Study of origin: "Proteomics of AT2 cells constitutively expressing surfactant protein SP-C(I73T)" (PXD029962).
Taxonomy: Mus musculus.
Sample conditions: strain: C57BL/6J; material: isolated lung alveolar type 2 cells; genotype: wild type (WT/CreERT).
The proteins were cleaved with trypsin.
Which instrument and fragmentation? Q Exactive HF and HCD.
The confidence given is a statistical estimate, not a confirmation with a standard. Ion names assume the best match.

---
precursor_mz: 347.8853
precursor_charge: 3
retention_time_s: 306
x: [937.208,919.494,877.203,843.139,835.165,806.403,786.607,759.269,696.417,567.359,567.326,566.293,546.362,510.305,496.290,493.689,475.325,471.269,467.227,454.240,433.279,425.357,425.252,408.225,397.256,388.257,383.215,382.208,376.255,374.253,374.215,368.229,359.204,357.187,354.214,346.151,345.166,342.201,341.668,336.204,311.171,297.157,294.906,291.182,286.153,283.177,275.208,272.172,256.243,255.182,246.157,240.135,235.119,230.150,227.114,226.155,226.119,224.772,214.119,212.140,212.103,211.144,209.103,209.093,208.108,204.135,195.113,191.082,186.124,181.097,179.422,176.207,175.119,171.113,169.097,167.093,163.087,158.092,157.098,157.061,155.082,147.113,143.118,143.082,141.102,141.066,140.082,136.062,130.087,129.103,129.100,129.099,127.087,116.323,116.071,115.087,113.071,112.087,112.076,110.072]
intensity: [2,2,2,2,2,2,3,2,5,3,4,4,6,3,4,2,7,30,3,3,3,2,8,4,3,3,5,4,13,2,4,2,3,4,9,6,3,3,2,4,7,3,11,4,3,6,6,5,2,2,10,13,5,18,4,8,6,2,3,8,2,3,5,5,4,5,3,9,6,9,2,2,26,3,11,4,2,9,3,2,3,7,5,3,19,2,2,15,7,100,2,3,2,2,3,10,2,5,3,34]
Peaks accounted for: 147.11 = y1 +K, 275.21 = y2 +K, 376.26 = y3 +T, 475.33 = y4 +V, 546.36 = y5 +A, 230.15 = y7(3+) +AA, 283.18 = b2 +K(+57.02)P, 354.21 = b3 +A, 425.25 = b4 +A, 496.29 = b5 +A, 567.33 = b6 +A, 129.10 = y1-18, 130.09 = y1-17, 336.20 = b3-18, 169.10 = b3-17(2+), 408.23 = b4-17, 240.14 = b5-17(2+), 255.18 = a2, 397.26 = a4
Sequence: K(+57.02)PAAAAVTKK
Assignment confidence: 80%
Other possibilities: (+57.02)-KPAAAAVTKK [10%]
Neutral mass: 1040.634 Da